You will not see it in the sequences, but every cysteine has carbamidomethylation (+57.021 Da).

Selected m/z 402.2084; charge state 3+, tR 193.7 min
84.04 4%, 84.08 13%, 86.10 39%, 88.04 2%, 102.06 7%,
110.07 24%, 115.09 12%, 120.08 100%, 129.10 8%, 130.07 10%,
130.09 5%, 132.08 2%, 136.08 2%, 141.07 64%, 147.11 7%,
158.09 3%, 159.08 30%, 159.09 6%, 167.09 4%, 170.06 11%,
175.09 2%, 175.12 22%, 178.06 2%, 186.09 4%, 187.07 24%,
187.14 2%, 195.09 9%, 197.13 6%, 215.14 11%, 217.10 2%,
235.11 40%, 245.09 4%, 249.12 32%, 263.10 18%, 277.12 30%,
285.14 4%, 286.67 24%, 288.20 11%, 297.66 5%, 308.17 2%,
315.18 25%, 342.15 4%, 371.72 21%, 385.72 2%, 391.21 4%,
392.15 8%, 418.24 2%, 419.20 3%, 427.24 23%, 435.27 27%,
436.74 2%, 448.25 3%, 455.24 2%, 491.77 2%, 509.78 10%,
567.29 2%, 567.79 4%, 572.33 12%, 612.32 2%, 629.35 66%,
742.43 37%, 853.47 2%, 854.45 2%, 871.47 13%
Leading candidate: ADFEIGHFLR
Posterior probability: 0.99
Calculated monoisotopic mass: 1203.6037 Da
Explained intensity: 78%
Source protein: Nucleosome assembly protein 1-like 1 (NAP1L1, P55209)
Protein positions: 322-331
Organism: Homo sapiens
Residues the ladder does not order: none
Interpreted peaks: immonium F 120.08 | y5 629.35 | int DF-CO 235.11 | immonium L/I 86.10 | y6 742.43 | int FE-CO 249.12 | int FE 277.12 | a2 159.08 | y3 435.27 | y5 2+ 315.18 | immonium H 110.07 | y4 2+ 286.67 | b2 187.07 | y7-H2O 2+ 427.24 | y1 175.12 | y6 2+ 371.72 | int DF 263.10 | y7 871.47 | y4 572.33 | y2 288.20 | y8 2+ 509.78 | int GH 195.09 | int DFE 392.15 | immonium E 102.06 | immonium E-H2O 84.04 | int GH-CO 167.09 | int GHF 342.15 | int HF 285.14 | y1-NH3 158.09 | int IGHF 455.24 | y3-NH3 418.24 | int IGH 308.17 | y5-NH3 612.32 | y9 2+ 567.29 | y7-H2O 853.47 | immonium D 88.04 | y7-NH3 854.45

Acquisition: Sample origin: Homo sapiens. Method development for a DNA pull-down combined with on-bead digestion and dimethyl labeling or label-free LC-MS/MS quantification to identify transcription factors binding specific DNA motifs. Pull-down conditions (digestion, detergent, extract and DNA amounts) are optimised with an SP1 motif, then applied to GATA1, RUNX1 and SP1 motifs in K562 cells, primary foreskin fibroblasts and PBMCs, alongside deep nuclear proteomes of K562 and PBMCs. Recorded for this sample: material: peripheral blood mononuclear cell nuclear extract; treatment: none (nuclear proteome); extract: nuclear extract, FASP digest; method: label-free, SAX fractionation; fraction: SAX pH 8. Peptide fragmentation: HCD.